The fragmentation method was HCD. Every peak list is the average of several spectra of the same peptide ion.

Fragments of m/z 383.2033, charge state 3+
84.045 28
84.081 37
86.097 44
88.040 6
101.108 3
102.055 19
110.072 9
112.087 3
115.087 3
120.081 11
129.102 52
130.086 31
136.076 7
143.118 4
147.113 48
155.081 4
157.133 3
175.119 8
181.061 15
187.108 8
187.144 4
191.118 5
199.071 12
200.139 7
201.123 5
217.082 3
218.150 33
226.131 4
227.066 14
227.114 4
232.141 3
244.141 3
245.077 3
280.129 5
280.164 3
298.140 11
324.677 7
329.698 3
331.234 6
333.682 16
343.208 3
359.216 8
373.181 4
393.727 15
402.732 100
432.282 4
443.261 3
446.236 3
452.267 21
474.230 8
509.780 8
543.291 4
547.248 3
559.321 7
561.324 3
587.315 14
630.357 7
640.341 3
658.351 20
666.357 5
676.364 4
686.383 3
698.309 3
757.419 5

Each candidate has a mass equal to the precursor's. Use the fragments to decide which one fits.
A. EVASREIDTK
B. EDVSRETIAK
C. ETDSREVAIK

EDVSRETIAK, labeled B.

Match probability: 99%
Marked peaks:
m/z 147.113: y1 +K
m/z 218.150: y2 +A
m/z 331.234: y3 +I
m/z 432.282: y4 +T
m/z 561.324: y5 +E
m/z 359.216: y6(2+) +R
m/z 402.732: y7(2+) +S
m/z 452.267: y8(2+) +V
m/z 509.780: y9(2+) +D
m/z 245.077: b2 +ED
m/z 129.102: y1-H2O
m/z 130.086: y1-NH3
m/z 200.139: y2-H2O
m/z 201.123: y2-NH3
m/z 393.727: y7-H2O(2+)
m/z 443.261: y8-H2O(2+)
m/z 227.066: b2-H2O
m/z 698.309: b6-H2O
m/z 102.055: a1
m/z 217.082: a2
m/z 187.108: internal VS
m/z 226.131: internal SR-H2O
m/z 244.141: internal SR
m/z 343.208: internal VSR
m/z 373.181: internal SRE
m/z 474.230: internal SRET
m/z 84.045: Imm-E-H2O
m/z 84.081: Imm-K-NH3
m/z 86.097: Imm-L/I
m/z 88.040: Imm-D
m/z 101.108: Imm-K
m/z 112.087: Imm-R-NH3